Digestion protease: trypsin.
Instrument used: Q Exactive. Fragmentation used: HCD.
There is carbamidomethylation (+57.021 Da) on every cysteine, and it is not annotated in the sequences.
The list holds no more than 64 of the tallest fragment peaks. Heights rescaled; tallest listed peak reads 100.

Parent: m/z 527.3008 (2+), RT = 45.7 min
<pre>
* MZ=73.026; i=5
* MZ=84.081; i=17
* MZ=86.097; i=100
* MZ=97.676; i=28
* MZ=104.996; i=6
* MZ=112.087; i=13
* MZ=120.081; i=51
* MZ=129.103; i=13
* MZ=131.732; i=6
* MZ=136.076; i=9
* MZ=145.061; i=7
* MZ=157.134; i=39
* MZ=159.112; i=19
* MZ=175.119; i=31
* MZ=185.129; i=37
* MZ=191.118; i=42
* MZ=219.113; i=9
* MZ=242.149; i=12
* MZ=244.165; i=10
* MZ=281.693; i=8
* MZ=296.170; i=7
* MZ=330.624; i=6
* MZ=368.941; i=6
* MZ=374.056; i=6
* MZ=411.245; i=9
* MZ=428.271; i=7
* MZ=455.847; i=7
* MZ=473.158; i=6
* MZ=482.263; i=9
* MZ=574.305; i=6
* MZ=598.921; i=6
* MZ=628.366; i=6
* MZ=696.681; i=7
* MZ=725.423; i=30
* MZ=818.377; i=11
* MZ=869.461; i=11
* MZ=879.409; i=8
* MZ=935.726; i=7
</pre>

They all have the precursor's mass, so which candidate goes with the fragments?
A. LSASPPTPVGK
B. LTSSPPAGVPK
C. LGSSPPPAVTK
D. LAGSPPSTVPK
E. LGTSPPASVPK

D: LAGSPPSTVPK. Matching b and y ions: 0 for A, 1 for B, 0 for C, 6 for D and 1 for E.

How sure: near certain
Annotated peaks: 244.165 -> y2+, 628.366 -> y6+, 725.423 -> y7+, 869.461 -> y9+, 185.129 -> b2+, 242.149 -> b3+, 129.103 -> y1-H2O+, 157.134 -> a2+, 482.263 -> int PPSTV, 84.081 -> K-NH3 immonium, 86.097 -> L/I immonium